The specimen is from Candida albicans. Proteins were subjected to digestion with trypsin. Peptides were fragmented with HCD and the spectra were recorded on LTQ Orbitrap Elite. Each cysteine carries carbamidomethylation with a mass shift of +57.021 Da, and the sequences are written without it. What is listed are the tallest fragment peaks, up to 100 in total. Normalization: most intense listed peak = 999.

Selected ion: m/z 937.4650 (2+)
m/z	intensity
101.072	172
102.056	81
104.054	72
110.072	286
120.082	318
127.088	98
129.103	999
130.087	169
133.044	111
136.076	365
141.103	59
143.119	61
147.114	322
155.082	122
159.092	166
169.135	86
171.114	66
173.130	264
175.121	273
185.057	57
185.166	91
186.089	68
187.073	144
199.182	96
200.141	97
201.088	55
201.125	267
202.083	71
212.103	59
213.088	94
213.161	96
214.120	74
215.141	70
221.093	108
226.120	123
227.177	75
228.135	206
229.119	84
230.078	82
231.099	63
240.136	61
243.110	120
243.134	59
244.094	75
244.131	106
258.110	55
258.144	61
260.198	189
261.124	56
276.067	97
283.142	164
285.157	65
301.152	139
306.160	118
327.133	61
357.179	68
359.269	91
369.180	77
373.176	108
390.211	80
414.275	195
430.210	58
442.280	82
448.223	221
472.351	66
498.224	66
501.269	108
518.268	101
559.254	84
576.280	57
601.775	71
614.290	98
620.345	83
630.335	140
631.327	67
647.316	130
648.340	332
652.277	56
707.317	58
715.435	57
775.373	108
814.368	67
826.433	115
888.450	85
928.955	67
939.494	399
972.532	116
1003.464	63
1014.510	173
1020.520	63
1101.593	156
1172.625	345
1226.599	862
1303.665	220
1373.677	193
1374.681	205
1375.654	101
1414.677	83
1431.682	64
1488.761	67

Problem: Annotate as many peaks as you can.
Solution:
175.121,y1
306.160,y2
826.433,y6
1014.510,y8
1226.599,y10
1373.677,y11
201.125,b2
258.144,b3
373.176,b4
501.269,b5
648.340,b6
240.136,b3-H2O
630.335,b6-H2O
173.130,a2
620.345,a6
928.955,p-NH3^2
301.152,GDK internal
448.223,GDKF internal
498.224,PDSTP internal
104.054,immonium M
120.082,immonium F
136.076,immonium Y
1374.681,y11 isotope

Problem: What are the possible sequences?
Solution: SIGDKFPDSTPYIFMR (confident, 99%)
Apparently also in the isolation window: EGVTEMLLENHPLDCPVCDQGGECDLQEQSQR/4 at m/z 936.66, with b2 187.073, y3 390.211, y4 518.268, y5 647.316, y6 775.373